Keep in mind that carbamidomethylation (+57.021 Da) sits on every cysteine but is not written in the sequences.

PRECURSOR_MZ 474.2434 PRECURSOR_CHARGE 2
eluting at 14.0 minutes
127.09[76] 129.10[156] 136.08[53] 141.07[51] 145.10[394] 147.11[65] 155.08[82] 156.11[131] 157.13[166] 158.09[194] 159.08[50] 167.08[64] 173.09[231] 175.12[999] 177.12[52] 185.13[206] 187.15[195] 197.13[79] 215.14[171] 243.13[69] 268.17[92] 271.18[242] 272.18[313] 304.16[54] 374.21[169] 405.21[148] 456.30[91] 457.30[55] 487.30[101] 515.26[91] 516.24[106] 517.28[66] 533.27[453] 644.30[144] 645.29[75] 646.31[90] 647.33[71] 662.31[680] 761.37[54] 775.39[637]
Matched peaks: 145.10 is a2; 155.08 is b2-H2O; 158.09 is y1-NH3; 173.09 is b2; 175.12 is y1; 187.15 is int(TL-CO); 197.13 is int(TL-H2O); 215.14 is int(TL); 243.13 is int(LE); 268.17 is b3-H2O; 304.16 is y2; 405.21 is y3; 515.26 is y4-H2O; 516.24 is y4-NH3; 533.27 is y4; 644.30 is y5-H2O; 662.31 is y5; 775.39 is y6
Top candidate: ATLEQTER (prob. 99%)
Modified residues: none
Chemical formula: C38H66N12O16
Error: +0.3 ppm
Intensity explained: 67%
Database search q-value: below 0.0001

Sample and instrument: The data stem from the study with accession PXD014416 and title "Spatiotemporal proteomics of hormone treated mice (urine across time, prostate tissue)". Taxonomy: Mus musculus. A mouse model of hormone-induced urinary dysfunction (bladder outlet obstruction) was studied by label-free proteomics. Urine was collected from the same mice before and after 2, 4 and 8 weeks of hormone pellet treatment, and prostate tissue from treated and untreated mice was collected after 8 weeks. Recorded for this sample: material: prostate; treatment: untreated; time: 8 weeks. Peptides were produced with trypsin as the protease. Instrument: Q Exactive, HCD.